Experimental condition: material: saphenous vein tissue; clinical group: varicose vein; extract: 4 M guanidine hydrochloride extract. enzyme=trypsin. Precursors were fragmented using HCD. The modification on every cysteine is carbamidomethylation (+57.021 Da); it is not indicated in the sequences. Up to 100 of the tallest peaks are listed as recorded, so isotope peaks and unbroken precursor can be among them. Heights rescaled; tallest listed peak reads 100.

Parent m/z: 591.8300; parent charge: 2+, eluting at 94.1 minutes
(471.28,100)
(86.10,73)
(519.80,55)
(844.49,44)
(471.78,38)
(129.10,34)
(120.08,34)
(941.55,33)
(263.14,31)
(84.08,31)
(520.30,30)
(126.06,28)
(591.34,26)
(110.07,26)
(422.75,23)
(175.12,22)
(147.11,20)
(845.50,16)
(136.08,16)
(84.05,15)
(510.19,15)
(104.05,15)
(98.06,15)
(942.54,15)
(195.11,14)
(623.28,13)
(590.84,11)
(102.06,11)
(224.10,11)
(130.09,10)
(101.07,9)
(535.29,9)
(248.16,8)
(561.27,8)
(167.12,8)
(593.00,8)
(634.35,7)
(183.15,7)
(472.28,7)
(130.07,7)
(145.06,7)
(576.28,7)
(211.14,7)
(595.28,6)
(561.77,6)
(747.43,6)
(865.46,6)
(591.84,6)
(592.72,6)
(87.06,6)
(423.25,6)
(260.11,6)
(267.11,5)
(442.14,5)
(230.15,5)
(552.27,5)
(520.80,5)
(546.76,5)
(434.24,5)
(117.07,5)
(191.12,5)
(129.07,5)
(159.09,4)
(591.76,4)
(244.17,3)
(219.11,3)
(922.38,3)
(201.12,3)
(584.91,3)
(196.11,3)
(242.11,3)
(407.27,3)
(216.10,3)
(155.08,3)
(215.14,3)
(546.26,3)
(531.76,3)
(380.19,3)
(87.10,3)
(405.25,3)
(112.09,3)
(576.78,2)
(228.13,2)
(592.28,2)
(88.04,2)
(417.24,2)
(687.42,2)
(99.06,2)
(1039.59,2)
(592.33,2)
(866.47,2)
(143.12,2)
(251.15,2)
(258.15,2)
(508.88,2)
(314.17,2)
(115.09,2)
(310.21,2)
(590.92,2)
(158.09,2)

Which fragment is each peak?
471.28  y8 2+
86.10  imm L/I
519.80  y9 2+
844.49  y7
471.78  y8 2+ isotope
129.10  y1-H2O
941.55  y8
84.08  imm K-NH3
520.30  y9 2+ isotope
422.75  y7 2+
147.11  y1
845.50  y7 isotope
942.54  y8 isotope
195.11  int. PP
224.10  b3-H2O
130.09  y1-NH3
535.29  y4
248.16  y2
167.12  int. PP-CO
634.35  y5
183.15  int. PL-CO
472.28  y8 2+ 2nd isotope
145.06  b2
211.14  int. PL
747.43  y6
423.25  y7 2+ isotope
230.15  y2-H2O
520.80  y9 2+ 2nd isotope
434.24  y3
117.07  a2
159.09  imm W
201.12  int. VT
242.11  b3
407.27  int. PPLV
87.10  imm L/I isotope
405.25  int. PPPL
310.21  int. PLV

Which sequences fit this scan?
GSPPPLVTWTK, probability 99%

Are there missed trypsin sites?
None present.

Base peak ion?
That peak, m/z 471.28, is y8 2+: the last 8 residues (PPLVTWTK), charge 2+.